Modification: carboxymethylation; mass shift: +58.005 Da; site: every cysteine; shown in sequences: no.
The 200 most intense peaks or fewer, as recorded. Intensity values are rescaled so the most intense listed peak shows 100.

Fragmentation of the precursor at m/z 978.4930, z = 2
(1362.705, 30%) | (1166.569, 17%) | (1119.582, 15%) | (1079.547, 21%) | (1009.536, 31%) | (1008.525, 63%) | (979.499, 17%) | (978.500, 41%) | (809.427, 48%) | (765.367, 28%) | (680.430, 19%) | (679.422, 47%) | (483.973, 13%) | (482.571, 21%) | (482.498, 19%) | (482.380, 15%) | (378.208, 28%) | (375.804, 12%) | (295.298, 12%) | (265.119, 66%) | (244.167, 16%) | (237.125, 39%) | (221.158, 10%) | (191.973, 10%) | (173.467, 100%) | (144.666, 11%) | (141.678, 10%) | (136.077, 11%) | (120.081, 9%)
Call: TYITDPVSAPCAPPLQPK (fairly high, 90%)
Mods: only the fixed ones | Mass error: +0.2 ppm | Matched intensity: 55% | From protein: Lipoma-preferred partner (LPP, Q93052) | Location: 354-371 | Neutral mass: 1954.971 Da | Residues the ladder does not order: T1-Y2, T4-D5, P6-V7, P10-A12, P13-Q16, P17-K18
Explained peaks:
y2 244.167
y6 679.422
y9 1008.525
y10 1079.547
y11 1166.569
y13 1362.705
b2 265.119
b3 378.208
a2 237.125
p^2+ 978.500
imm(Y) 136.077
y6 13C 680.430
y9 13C 1009.536

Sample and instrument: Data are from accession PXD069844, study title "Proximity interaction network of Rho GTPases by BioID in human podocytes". The sample was prepared from Homo sapiens. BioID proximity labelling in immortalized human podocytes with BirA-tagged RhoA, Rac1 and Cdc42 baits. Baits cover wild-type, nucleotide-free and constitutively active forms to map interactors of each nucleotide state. Experimental condition: material: immortalized podocytes, streptavidin pulldown; treatment: BioID bait Rac1; genotype: wild type. The sample was digested using trypsin. Instrument | Orbitrap Fusion.